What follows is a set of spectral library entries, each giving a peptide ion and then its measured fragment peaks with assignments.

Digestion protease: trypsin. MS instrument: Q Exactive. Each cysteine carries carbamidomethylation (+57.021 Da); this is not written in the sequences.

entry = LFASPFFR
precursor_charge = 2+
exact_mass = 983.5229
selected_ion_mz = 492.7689
mass int label
110.072 231
120.081 7695 imm. F
129.103 441
147.113 264
175.119 1207 y(1)
219.114 232 internal FA
233.165 5923 a(2)
245.131 294 internal PF
261.159 1914 b(2)
283.658 246 y(4)++
305.163 693 y(2)-NH3
322.185 285 y(2)
332.197 381 b(3)
392.196 235 internal PFF
420.425 227
469.259 371 y(3)
549.285 969 y(4)-NH3
566.309 3186 y(4)
653.341 2769 y(5)
706.375 663 y(6)-H2O
707.351 282 y(6)-NH3
724.377 10000 y(6)
871.442 2549 y(7)
Match confidence: secure

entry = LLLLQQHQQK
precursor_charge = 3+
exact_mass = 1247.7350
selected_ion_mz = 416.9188
mass int label
101.071 1335 imm. Q
110.071 2102 imm. H
115.087 739
120.081 1263
129.102 2539 y(1)-H2O
130.087 1359 y(1)-NH3
131.118 1619
136.076 1029
147.113 2238 y(1)
157.134 601
175.119 3235
177.102 361
183.112 1177
183.150 331
185.166 641
187.107 1327
197.129 685
199.180 10000 a(2)
205.099 346
211.145 532
215.139 344
225.124 931
227.175 3484 b(2)
235.119 1027
237.134 335
242.149 1400 internal LQ
258.145 331 y(2)-NH3
266.123 755 internal QH
275.172 566 y(2)
304.159 1516
345.168 964
346.690 1603
379.204 656
386.205 944 y(3)-NH3
389.701 800
390.195 1713 y(6)-NH3++
394.183 906 internal QQH
433.205 2180
444.233 1230
445.221 933
455.248 1957 y(7)++
505.217 594
511.790 1367 y(8)++
540.289 1761 y(4)
544.292 1033
546.289 1948
589.342 544
590.340 2382
595.317 528
615.325 915
617.328 1180
650.331 616
651.323 1074 y(5)-NH3
668.347 1174 y(5)
688.366 1801
692.370 1307
761.364 359
763.398 352
778.387 682
779.381 1556 y(6)-NH3
796.401 1809 y(6)
874.506 975
892.459 504 y(7)-NH3
909.490 1340 y(7)
Match confidence: secure

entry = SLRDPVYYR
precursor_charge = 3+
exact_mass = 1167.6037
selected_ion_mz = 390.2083
mass int label
110.071 249
112.087 218 imm. R-NH3
115.087 747
116.071 572
120.081 944
129.102 1373
133.061 212
136.076 4446 imm. Y
144.065 1595
147.113 750
158.092 860 y(1)-NH3
159.092 583
169.133 558
171.149 1003
173.128 1359 a(2)
175.119 5132 y(1)
185.165 933
189.087 1774
199.071 1156
201.123 242 b(2)
206.092 517
217.082 581
226.119 221
236.629 2079 b(4)++
249.097 209
251.126 202 y(3)++
263.652 707
271.159 229
272.134 564 internal RD
285.156 1068 b(5)++
299.139 1349
305.160 278
312.178 1038
314.218 246
320.692 1898
321.155 1223 y(2)-NH3
322.188 478
338.182 2407 y(2)
357.224 836 b(3)
376.221 273
385.218 261 internal LRD
386.216 227
400.266 280
440.263 383
454.242 1422 b(4)-H2O
456.218 266
466.209 224
471.230 591
472.251 4912 b(4)
484.216 599 y(3)-NH3
484.750 689 y(7)++
492.292 2710
501.245 10000 y(3)
525.314 200
526.303 200
532.328 236
541.296 262 y(8)++
563.329 3706
569.304 3872 b(5)
600.312 734 y(4)
640.378 1004 a(6)
668.371 771 b(6)
697.367 599 y(5)
756.324 589
Match confidence: secure

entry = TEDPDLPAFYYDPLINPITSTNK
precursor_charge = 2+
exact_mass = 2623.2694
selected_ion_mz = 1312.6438
mass int label
129.102 370 y(1)-H2O
169.098 1622 internal PA
203.103 418 a(2)
213.087 5142 b(2)-H2O
213.108 335
230.114 390
231.098 1005 b(2)
261.154 436 y(2)
298.176 480
310.104 342
316.166 2416 internal PAF
326.171 4082 internal PDL
328.114 5078 b(3)-H2O
345.141 343
346.124 4092 b(3)
362.202 386 y(3)
409.209 412
414.187 888
427.217 540
441.198 1412 internal DPDL
443.174 471 b(4)
449.235 1322 y(4)
451.234 1107
459.200 397
479.230 1683 internal PAFY
528.245 338
540.194 1359 b(5)-H2O
550.285 2937 y(5)
556.260 381
558.206 2141 b(5)
614.302 401
642.298 521
643.289 1338 a(6)
648.412 323 internal PLINPI
653.277 1914 b(6)-H2O
661.280 470
671.288 7358 b(6)
757.317 3989 internal PAFYYD
760.272 362
760.420 8398 y(7)
768.342 335 b(7)
824.339 388
839.392 468
857.428 885 y(8)-NH3
874.463 7339 y(8)
967.452 481
968.439 887 b(9)-H2O
977.501 1130 y(17)++
986.439 1099 b(9)
987.540 1174 y(9)
988.562 399
1052.544 327
1080.535 956
1082.486 988
1149.523 500 b(10)
1180.656 481 y(11)-NH3
1194.578 887
1197.685 10000 y(11)
1475.777 2839 y(13)
1638.837 2778 y(14)
1639.839 3057 y(14) 13C
1785.896 1152 y(15)
1857.933 464
1954.000 3372 y(17)
Match confidence: secure

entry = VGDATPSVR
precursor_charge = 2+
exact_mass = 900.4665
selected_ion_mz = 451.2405
mass int label
102.055 198
110.072 376
129.102 2177 a(2)
130.087 154
136.075 179
143.118 514
147.113 473
148.670 199
155.081 177 internal AT-H2O
157.097 2052 b(2)
159.077 383 internal DA-CO
173.055 357 internal GD
173.092 238 internal AT
173.129 161
175.119 1853 y(1)
183.112 181
187.072 198 internal DA
200.139 231
216.099 159
229.640 364 y(4)++
242.114 192
244.093 486 internal GDA
272.124 2410 b(3)
274.189 157 y(2)
276.167 496
280.165 174 y(5)++
288.119 181 internal DAT
299.139 165
315.165 462 a(4)
327.131 732
328.147 148
343.161 153 b(4)
345.139 367 internal GDAT
356.660 176
361.221 223 y(3)
383.693 170
392.701 173 y(8)-H2O++
398.756 190
405.687 169
420.697 515
426.199 203 b(5)-H2O
426.700 435
427.695 158
435.708 632
440.262 189 y(4)-H2O
441.247 1418 y(4)-NH3
441.713 497
442.240 176 prec-H2O++
458.272 7759 y(4)
515.292 869
541.309 174 y(5)-H2O
559.319 2727 y(5)
560.331 711
586.321 267
612.344 630 y(6)-H2O
630.357 5015 y(6)
727.379 182 y(7)-H2O
728.372 173
730.412 175
734.333 231
745.384 3618 y(7)
758.387 157
784.395 891 y(8)-H2O
802.405 10000 y(8)
Match confidence: secure

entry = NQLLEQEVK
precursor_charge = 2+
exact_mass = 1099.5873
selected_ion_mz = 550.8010
mass int label
101.071 1113 imm. Q
110.072 978
115.050 1056
115.087 1066
120.081 1933
129.102 3492 y(1)-H2O
130.086 1135 y(1)-NH3
131.118 457
132.077 5499
136.076 624
143.117 2441
147.113 2348 y(1)
158.092 595
171.113 559
175.119 2848
184.072 446
209.056 1496
226.082 4202 b(2)-NH3
226.155 395
235.107 435
240.098 1208
242.150 628
243.108 5793 b(2)
243.134 548
245.124 1687
246.181 1842 y(2)
258.108 1636
280.129 1057
290.149 453
321.155 536
322.139 1059
339.166 604 b(3)-NH3
356.191 2204 b(3)
357.217 400 y(3)-H2O
369.139 484 internal EQE-H2O
371.194 400 internal LEQ
375.224 421 y(3)
387.150 463 internal EQE
392.191 2537
406.193 1555
458.239 451
484.773 1015 y(8)-H2O++
485.273 1058 y(4)-H2O
486.252 1123 y(4)-NH3
500.233 1285 internal LEQE
503.284 1377 y(4)
505.260 522
508.288 10000
533.277 1797
534.265 4039
542.274 1372
576.296 600
603.312 1161
613.315 1011
632.325 4140 y(5)
690.346 2508
731.370 535
745.409 7234 y(6)
801.376 1715
818.400 1127
844.460 514
858.493 6727 y(7)
931.480 1571
996.534 424
Match confidence: secure